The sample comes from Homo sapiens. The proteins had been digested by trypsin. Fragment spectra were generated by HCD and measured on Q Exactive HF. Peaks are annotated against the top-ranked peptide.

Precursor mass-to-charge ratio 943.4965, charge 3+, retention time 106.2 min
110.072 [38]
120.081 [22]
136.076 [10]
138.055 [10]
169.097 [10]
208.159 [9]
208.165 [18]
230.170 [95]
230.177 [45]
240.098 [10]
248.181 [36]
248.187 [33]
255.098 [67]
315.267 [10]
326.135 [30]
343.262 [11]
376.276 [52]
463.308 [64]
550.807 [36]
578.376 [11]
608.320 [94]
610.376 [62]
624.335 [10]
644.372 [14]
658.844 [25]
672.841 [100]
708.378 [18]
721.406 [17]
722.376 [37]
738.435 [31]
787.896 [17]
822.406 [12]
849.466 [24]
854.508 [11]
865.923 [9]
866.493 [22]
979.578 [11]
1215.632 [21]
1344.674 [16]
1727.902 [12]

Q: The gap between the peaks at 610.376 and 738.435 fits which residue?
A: The interval measures 128.059 and matches glutamine (Q), residue mass 128.059.

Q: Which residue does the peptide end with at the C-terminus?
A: K = lysine.

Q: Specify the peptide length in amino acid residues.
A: The peptide is 21 residues long.

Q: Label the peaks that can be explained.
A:
376.276 → y1 +K[+229.1629]
463.308 → y2 +S
610.376 → y3 +F
738.435 → y4 +Q
866.493 → y5 +Q
979.578 → y6 +L
550.807 → b8^2
1215.632 → b9 +D
608.320 → b9^2
1344.674 → b10 +E
672.841 → b10^2
722.376 → b11^2 +V
787.896 → b12^2 +M
721.406 → y4-NH3
849.466 → y5-NH3
644.372 → b3-NH3
854.508 → b5-NH3
822.406 → b13-H2O^2
865.923 → b14-H2O^2
120.081 → imm(F)
230.170 → intact tag

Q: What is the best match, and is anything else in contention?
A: {"[+229.1629]-QRFPLGGDDEVMSSTLQQFSK[+229.1629]": 0.99}